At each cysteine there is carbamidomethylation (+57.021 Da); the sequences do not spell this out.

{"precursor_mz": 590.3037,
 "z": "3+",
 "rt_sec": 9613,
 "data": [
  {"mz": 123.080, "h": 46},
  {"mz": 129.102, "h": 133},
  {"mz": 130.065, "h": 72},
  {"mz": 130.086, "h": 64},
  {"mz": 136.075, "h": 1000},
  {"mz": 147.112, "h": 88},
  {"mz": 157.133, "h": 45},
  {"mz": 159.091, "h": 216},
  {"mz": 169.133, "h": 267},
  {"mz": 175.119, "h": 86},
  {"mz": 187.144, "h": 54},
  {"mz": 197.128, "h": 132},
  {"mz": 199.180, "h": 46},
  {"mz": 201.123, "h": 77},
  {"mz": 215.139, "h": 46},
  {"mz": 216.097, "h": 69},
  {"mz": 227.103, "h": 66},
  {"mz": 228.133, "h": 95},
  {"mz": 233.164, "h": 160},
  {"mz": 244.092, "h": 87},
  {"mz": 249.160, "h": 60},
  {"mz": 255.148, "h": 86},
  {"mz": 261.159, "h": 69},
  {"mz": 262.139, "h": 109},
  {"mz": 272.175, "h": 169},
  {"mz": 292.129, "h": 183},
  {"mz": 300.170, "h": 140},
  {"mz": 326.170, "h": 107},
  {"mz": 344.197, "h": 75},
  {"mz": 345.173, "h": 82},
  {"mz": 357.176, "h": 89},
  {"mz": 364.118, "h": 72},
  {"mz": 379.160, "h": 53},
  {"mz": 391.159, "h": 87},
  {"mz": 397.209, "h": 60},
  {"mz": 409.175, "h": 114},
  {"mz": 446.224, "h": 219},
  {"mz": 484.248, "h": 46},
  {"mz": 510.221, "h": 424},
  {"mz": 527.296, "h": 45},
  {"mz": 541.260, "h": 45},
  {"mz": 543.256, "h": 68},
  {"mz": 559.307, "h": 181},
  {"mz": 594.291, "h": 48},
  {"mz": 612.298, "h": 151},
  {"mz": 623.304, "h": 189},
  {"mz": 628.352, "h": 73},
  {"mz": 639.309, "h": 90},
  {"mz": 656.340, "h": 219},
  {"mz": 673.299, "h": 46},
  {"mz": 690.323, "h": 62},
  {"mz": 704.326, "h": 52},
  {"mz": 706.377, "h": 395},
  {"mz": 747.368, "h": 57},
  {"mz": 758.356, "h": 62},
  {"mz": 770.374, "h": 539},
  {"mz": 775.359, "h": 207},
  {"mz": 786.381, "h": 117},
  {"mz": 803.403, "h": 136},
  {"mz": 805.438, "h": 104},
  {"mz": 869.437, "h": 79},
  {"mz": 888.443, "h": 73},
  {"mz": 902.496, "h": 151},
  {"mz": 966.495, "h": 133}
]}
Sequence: WLLNEFPVFITM(ox)DK
Estimated probability: 99%
Modified residues: oxidation on M12
Chemical formula: C85H125N17O22S
Source protein: Contactin-1 (Cntn1, P12960)
Taxon: Mus musculus
Measured neutral mass: 1767.889 Da
Assignments:
* 147.11 = y1
* 262.14 = y2
* 409.18 = y3
* 510.22 = y4
* 623.30 = y5
* 770.37 = y6
* 869.44 = y7
* 966.50 = y8
* 300.17 = b2
* 527.30 = b4
* 656.34 = b5
* 803.40 = b6
* 129.10 = y1-H2O
* 130.09 = y1-NH3
* 345.17 = y3-CH4SO
* 446.22 = y4-CH4SO
* 559.31 = y5-CH4SO
* 706.38 = y6-CH4SO
* 805.44 = y7-CH4SO
* 902.50 = y8-CH4SO
* 639.31 = b5-NH3
* 786.38 = b6-NH3
* 272.18 = a2
* 344.20 = int. FPV
* 357.18 = int. LNE
* 364.12 = int. TM(ox)D
* 391.16 = int. NEF
* 159.09 = immonium W

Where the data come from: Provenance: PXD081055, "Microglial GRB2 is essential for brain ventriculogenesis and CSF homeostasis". The biological source of the sample is Mus musculus. Enzymatic digestion was performed using trypsin. The peptide ions were fragmented by HCD; the mass spectrometer was Q Exactive Plus.